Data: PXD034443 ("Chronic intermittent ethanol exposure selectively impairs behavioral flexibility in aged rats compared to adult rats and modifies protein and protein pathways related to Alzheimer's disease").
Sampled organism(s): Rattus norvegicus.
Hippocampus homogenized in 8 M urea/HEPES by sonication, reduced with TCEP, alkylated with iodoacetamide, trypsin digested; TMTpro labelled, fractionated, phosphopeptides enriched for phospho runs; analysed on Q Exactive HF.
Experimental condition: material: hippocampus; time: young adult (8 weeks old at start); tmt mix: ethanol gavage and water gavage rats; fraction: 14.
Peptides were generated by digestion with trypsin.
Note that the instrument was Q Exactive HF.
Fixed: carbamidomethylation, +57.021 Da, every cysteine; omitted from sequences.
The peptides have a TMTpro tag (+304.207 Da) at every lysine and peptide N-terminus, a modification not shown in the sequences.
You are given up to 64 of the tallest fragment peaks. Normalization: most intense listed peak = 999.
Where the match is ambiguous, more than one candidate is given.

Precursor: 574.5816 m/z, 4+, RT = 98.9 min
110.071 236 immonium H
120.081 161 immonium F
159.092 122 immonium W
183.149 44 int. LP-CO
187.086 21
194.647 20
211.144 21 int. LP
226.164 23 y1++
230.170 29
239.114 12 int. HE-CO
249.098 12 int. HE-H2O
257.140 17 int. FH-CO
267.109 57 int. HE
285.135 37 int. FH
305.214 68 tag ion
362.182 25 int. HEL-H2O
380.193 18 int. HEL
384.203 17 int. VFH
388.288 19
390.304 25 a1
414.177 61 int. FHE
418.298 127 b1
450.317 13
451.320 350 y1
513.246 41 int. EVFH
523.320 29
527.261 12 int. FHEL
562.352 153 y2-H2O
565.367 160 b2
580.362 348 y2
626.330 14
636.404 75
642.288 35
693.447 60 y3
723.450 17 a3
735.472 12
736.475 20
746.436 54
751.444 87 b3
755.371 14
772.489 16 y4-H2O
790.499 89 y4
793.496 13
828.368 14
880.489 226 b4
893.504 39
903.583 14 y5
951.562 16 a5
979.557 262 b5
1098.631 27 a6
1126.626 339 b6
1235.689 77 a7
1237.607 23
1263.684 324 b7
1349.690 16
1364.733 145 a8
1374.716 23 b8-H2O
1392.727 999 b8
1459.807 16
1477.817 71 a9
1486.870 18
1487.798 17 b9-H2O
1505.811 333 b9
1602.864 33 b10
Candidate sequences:
1) IFWEVFHELPLEK, almost certain, 99%
PTMs: only the fixed ones | Calculated mass: 2294.2960 Da | Precursor mass error: +0.6 ppm | From protein: Probable E3 ubiquitin-protein ligase HERC4 (Herc4, Q5PQN1) | Organism: Rattus norvegicus | Measured neutral mass: 2294.297 Da | Residues the ladder does not order: none